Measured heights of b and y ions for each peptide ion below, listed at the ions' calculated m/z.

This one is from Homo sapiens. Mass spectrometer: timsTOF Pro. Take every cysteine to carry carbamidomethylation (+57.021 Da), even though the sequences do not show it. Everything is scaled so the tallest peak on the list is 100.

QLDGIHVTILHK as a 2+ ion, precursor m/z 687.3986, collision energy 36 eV
1227.684 <31> "b11+"
1132.647 <52> "y10+"
1090.625 <79> "b10+"
1017.620 <33> "y9+"
977.541 <56> "b9+"
960.599 <44> "y8+"
864.457 <62> "b8+"
847.515 <56> "y7+"
763.410 <42> "b7+"
710.456 <50> "y6+"
664.341 <79> "b6+"
611.388 <100> "y5+"
527.282 <68> "b5+"
510.340 <48> "y4+"
414.198 <62> "b4+"
284.172 <78> "y2+"

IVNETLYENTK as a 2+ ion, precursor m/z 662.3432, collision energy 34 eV
1210.595 <20> "y10+"
1111.527 <60> "y9+"
997.484 <29> "y8+"
868.441 <100> "y7+"
767.393 <24> "y6+"
654.309 <20> "y5+"
491.246 <35> "y4+"
456.245 <30> "b4+"
362.203 <41> "y3+"
327.203 <23> "b3+"

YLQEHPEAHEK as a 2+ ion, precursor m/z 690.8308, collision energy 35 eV
1105.506 <78> "b9+"
1104.507 <64> "y9+"
976.448 <57> "y8+"
968.447 <51> "b8+"
897.410 <45> "b7+"
847.406 <80> "y7+"
710.347 <64> "y6+"
671.315 <79> "b5+"
613.294 <39> "y5+"
534.256 <83> "b4+"
484.251 <68> "y4+"
413.214 <100> "y3+"
405.213 <77> "b3+"

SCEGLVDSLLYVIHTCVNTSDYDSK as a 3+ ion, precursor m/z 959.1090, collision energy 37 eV
1250.107 <100> "y22++"
1165.054 <62> "y20++"
1115.520 <42> "y19++"
1074.514 <41> "b10+"
1058.007 <67> "y18++"
1014.491 <55> "y17++"
957.949 <75> "y16++"
929.385 <20> "y8+"
901.407 <60> "y15++"
761.313 <97> "b7+"
713.799 <90> "y12++"
547.218 <51> "b5+"
434.134 <94> "b4+"
248.070 <42> "b2+"

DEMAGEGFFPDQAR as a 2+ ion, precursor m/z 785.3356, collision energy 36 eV
1325.594 <43> "y12+"
1194.554 <33> "y11+"
1123.517 <25> "y10+"
1066.495 <36> "y9+"
984.377 <49> "b9+"
937.453 <73> "y8+"
880.431 <53> "y7+"
733.363 <56> "y6+"
690.240 <51> "b7+"
633.218 <51> "b6+"
586.294 <80> "y5+"
504.176 <77> "b5+"
489.242 <52> "y4+"
447.154 <60> "b4+"
376.117 <83> "b3+"
245.077 <100> "b2+"

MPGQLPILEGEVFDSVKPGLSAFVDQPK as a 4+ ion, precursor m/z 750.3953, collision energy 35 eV
1264.661 <52> "b12+"
1165.592 <48> "b11+"
1158.615 <69> "y11+"
1054.558 <18> "b20++"
1036.550 <8> "b10+"
979.528 <43> "b9+"
891.457 <55> "y8+"
867.957 <70> "y16++"
850.486 <82> "b8+"
804.425 <73> "y7+"
737.401 <100> "b7+"
736.909 <59> "y14++"
733.388 <30> "y6+"
487.251 <52> "y4+"

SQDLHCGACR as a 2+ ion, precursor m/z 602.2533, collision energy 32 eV
988.409 <61> "y8+"
798.320 <32> "b7+"
760.298 <83> "y6+"
623.239 <93> "y5+"
463.208 <7> "y4+"
331.125 <100> "b3+"

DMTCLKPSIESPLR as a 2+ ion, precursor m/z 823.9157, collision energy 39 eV
1139.678 <100> "y10+"
1026.594 <45> "y9+"
898.499 <29> "y8+"
508.153 <66> "b4+"
472.288 <64> "y4+"
247.075 <62> "b2+"